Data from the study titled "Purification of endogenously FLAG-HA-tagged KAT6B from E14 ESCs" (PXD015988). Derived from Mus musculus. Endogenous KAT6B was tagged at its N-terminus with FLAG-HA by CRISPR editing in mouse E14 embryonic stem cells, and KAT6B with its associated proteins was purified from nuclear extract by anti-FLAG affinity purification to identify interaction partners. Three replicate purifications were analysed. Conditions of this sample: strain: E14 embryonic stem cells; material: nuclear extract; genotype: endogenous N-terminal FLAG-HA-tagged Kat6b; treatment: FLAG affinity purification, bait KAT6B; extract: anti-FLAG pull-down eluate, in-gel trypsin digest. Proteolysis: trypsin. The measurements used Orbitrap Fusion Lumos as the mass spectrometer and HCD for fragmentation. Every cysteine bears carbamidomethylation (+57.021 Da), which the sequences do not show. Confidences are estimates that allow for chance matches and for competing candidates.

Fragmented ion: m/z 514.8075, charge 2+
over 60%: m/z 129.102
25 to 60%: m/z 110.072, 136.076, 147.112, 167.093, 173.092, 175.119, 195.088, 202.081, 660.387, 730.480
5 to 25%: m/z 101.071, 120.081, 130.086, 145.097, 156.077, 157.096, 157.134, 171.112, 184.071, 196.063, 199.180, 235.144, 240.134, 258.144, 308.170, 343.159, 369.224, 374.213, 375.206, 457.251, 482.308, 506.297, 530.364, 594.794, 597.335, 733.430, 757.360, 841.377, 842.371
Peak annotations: [(129.102, "y1-H2O+"), (130.086, "y1-NH3+"), (147.112, "y1+"), (506.297, "precursor-NH3++")]
Best candidate: KALDLLNNK, 60% / other, 40%